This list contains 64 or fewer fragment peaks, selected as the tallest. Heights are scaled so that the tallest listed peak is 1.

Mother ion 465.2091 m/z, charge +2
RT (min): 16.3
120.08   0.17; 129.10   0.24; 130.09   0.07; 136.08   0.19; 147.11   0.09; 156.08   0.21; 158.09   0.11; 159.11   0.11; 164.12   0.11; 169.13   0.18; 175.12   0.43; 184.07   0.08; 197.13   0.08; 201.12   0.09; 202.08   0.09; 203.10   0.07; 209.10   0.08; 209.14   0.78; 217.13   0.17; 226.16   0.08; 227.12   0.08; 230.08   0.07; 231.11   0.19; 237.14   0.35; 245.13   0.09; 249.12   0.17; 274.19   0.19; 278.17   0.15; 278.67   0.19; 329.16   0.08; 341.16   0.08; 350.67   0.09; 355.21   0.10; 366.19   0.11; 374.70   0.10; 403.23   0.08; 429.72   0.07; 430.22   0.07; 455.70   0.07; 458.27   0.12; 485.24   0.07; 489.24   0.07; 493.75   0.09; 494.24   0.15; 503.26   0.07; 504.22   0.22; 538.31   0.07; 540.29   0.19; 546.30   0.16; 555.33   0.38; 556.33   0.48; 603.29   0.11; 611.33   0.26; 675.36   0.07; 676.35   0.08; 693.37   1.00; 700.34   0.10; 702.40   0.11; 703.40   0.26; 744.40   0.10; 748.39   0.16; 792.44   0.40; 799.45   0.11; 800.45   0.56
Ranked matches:
1) NDPVYNAH, 90%
PTMs: none | Calculated mass: 928.4039 Da | Precursor mass error: -0.3 ppm | Matched intensity: 12% | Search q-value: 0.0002 | From protein: DNA methylase N-4/N-6 (Moth_0639, Q2RKS2) | Residues: 100-107 | Organism: Moorella thermoacetica | Peptide ends: one end was not made by the enzyme
Fragment matches: [(136.08, "imm. Y"), (156.08, "y1"), (202.08, "a2"), (209.10, "y2-H2O"), (227.12, "y2"), (230.08, "b2"), (341.16, "y3"), (350.67, "y6++"), (504.22, "y4"), (603.29, "y5"), (700.34, "y6")]

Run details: This sample is of Moorella thermoacetica ATCC 39073 origin. Recorded for this sample: strain: ATCC 39073. The digesting enzyme was trypsin. Measured on Orbitrap Fusion Lumos (HCD).